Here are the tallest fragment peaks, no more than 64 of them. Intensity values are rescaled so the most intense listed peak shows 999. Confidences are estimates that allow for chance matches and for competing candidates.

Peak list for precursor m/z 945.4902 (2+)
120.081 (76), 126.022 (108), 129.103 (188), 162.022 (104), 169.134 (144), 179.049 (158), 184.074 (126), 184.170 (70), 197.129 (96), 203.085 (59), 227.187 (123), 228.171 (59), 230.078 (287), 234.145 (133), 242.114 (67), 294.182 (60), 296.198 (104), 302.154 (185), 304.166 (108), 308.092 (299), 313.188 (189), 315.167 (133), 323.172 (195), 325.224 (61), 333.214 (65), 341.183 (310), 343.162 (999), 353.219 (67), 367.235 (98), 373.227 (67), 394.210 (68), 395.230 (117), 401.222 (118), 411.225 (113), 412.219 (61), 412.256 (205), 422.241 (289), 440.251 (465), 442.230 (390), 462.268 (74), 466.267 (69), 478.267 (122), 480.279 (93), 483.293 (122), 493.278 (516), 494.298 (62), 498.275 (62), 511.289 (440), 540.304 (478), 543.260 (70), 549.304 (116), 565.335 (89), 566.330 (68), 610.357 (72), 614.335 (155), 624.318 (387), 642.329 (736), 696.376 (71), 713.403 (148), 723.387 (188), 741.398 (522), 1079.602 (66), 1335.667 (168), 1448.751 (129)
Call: NDLVISDGSSLEDLVVKS [90%]
Mods: none
Molecular formula: C80H136N20O32
Monoisotopic mass: 1888.9630 Da
Explained intensity: 20%
Bond coverage: 6 of 17
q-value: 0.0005
Organism: Mus musculus
Neutral mass: 1888.966 Da
Residues whose order the peaks leave open: N1-D2, S6-V15, K17-S18
Identified fragments: 343.162 is b3 | 442.230 is b4 | 230.078 is b2 | 1335.667 is y13 | 315.167 is a3 | 234.145 is y2 | 1448.751 is y14 | 333.214 is y3

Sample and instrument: The sample analysed here came from Mus musculus. Experimental condition: material: liver; strain: C57BL/KS; genotype: Lepr db/+; health: lean control; time: age 15 weeks. Was there a digestion step? No, the peptides were measured without protease treatment. Fragmentation by HCD.